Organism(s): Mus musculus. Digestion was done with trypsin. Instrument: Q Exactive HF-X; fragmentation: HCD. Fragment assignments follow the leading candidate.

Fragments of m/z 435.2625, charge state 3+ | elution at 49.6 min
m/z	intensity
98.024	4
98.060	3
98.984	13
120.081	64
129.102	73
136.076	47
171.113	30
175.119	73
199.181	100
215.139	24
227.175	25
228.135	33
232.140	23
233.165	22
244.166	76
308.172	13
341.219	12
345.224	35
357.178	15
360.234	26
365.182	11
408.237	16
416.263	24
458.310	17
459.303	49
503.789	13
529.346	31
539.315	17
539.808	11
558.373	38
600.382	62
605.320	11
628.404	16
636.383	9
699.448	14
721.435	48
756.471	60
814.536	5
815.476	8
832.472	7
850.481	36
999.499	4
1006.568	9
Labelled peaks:
mz,ion
360.234,y3 +GRK
459.303,y4 +V
558.373,y5 +V
721.435,y6 +Y
850.481,y7 +E
1006.568,y9 +GV
503.789,y9²⁺
539.315,y10²⁺ +A
227.175,b2 +LL
129.102,y1-H2O
832.472,y7-H2O
199.181,a2
228.135,internal-AGV
357.178,internal-AGVE
136.076,Y immonium
Suggested sequence: LLAGVEYVVGRK
How sure: near certain
Modified residues: none
Formula: C60H102N16O16
Bond coverage: 7 of 11
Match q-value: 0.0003
Organism: Mus musculus
Neutral mass: 1302.766 Da
Order taken from the database: G4-V5, G10-K12
Likely also present: IGVAILQR/2 at m/z 435.28, with b2 171.113, y1 175.119, b4 341.219, y3 416.263, y4 529.346, y5 600.382, y6 699.448, y7 756.471